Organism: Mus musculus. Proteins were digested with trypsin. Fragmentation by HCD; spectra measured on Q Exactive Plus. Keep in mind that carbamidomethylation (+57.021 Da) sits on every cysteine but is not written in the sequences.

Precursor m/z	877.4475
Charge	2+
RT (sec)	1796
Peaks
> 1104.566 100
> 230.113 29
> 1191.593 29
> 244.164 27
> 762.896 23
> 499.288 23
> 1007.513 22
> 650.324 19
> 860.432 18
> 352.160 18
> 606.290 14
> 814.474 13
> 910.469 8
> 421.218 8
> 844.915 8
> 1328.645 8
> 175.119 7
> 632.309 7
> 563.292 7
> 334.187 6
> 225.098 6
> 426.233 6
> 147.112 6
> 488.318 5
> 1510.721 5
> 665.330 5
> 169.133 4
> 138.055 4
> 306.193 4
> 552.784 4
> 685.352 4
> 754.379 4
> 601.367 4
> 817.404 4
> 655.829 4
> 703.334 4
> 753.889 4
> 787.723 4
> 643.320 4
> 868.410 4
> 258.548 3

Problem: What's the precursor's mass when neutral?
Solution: 1752.880 Da, the result of (m/z minus 1.00728) times 2.

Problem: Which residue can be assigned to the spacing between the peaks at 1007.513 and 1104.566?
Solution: Gap 97.053: proline (P), residue mass 97.053.

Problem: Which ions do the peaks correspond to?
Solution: 147.112 is y1 +K, 244.164 is y2 +P, 499.288 is y5 +PSA, 685.352 is y7 +GE, 910.469 is y9 +PQ, 1007.513 is y10 +P, 1104.566 is y11 +P, 552.784 is y11(2+), 1191.593 is y12 +S, 1328.645 is y13 +H, 762.896 is y15(2+) +PV, 230.113 is b2 +TQ, 426.233 is b4 +PV, 563.292 is b5 +H, 650.324 is b6 +S, 1510.721 is b15, 655.829 is y13-18(2+), 753.889 is y15-18(2+), 754.379 is y15-17(2+), 632.309 is b6-18, 225.098 is int. HS, 334.187 is int. PVH, 421.218 is int. PVHS, 606.290 is int. PPPQGE

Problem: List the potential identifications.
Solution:
  TQPVHSPPPQGEPSAPK | firm, 99%